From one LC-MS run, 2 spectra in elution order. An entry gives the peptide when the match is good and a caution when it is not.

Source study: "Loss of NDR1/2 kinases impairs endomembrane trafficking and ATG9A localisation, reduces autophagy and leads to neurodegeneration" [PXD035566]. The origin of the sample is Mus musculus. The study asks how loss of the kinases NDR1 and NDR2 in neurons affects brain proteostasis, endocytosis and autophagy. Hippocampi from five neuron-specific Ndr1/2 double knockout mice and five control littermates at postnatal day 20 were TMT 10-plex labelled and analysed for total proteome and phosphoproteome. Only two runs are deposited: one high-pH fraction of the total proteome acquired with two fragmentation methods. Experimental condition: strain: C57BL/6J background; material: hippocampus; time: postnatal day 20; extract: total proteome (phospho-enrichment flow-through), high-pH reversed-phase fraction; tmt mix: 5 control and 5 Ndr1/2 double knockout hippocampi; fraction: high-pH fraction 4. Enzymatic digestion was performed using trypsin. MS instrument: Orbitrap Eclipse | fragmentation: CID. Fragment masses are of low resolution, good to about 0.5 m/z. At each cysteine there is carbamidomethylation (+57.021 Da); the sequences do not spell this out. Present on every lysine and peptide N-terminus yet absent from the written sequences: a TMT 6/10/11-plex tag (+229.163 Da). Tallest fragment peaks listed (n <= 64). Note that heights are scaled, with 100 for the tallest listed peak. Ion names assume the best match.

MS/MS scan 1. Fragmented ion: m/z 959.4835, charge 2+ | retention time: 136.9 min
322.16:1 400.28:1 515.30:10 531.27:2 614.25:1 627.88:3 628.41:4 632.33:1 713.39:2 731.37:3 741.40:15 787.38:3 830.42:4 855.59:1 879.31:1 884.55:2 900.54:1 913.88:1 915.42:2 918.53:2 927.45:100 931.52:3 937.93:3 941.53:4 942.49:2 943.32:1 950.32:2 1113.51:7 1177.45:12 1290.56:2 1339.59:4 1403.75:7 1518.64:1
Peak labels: y2 at 322.16 | b2 at 400.28 | b3 at 515.30 | y4 at 614.25 | b4 at 628.41 | b5 at 741.40 | y8 at 1177.45 | y10 at 1403.75
Candidate sequences:
  AVDLIPW(kyn)M(ox)EYEFR (confidence 80%)

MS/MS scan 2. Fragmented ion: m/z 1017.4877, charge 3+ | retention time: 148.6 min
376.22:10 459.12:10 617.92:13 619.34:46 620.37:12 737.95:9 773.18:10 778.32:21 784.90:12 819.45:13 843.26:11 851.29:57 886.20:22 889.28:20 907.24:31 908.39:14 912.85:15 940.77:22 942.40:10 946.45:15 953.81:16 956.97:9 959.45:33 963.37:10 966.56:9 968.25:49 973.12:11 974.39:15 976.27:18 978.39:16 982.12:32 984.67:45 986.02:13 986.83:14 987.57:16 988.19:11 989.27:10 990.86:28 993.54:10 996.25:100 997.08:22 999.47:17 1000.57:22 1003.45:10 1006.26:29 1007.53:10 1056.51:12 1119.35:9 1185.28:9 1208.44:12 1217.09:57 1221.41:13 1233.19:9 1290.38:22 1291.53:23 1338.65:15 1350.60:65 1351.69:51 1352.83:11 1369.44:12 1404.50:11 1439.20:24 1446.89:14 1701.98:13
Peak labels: none made
Candidate sequences: no reliable match